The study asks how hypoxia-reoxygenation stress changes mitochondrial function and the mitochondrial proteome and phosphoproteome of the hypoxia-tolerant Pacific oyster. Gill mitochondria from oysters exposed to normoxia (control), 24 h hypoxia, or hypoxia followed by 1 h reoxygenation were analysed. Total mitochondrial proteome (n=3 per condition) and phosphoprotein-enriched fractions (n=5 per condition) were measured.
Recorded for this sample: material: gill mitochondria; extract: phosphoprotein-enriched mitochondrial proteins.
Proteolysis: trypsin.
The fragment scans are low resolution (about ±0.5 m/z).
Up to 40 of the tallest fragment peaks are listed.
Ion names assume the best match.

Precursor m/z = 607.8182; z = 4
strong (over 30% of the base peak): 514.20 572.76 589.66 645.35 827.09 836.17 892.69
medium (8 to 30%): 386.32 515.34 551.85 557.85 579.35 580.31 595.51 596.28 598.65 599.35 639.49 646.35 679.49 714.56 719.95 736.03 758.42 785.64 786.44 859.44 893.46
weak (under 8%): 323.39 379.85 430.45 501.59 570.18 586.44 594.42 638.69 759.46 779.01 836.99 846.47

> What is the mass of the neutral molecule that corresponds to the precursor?
2427.244 Da, calculated as (m/z − 1.00728) × 4.

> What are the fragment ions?
y3 +NPR = 386.32 | y4 +Q = 514.20 | y5 +M = 645.35 | y5^2 = 323.39 | y6 +I = 758.42 | y6^2 = 379.85 | y7 +T = 859.44 | y7^2 = 430.45 | y12^2 = 714.56 | y13^2 +E = 779.01 | b12^2 = 679.49 | b13^2 +I = 736.03 | b14^2 +V = 785.64 | b15^2 +T = 836.17 | b16^2 +I = 892.69 | b16^3 = 595.51 | b19^3 +MQN = 719.95 | b15-H2O^2 = 827.09 | a6 = 586.44 | b10^2 or b15^3 = 557.85 | y4 isotope = 515.34 | y5 isotope = 646.35 | y6 isotope = 759.46

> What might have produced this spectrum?
RAGELSEEEIDKIVTIMQNPR
ID confidence: very high